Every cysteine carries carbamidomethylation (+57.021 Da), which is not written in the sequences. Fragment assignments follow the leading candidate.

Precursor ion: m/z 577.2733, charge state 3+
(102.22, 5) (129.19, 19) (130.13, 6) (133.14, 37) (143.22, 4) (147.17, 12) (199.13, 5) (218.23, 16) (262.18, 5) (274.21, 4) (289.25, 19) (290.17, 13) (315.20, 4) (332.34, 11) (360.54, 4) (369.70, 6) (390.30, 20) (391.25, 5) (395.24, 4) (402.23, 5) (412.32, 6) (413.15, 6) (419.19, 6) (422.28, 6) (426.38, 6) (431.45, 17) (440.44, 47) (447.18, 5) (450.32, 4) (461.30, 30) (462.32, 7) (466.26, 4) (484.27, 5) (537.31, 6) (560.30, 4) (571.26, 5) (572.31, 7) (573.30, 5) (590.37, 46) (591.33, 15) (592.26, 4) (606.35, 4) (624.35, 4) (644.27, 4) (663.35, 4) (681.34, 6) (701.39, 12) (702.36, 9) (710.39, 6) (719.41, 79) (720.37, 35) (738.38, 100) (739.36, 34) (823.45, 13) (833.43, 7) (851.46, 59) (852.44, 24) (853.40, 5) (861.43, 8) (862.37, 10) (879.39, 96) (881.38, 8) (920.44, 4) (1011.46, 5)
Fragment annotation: 879.39 = y8; 1011.46 = b10; 572.31 = y6-18; 862.37 = y8-17; 833.43 = b9-18
Proposed peptides:
#1 KYSASSGGLCEEATAAK [tentative]
Observed mass: 1728.798 Da

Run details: Sample details: run type: standard. Fragmentation by HCD. The sample consists of synthetic peptides.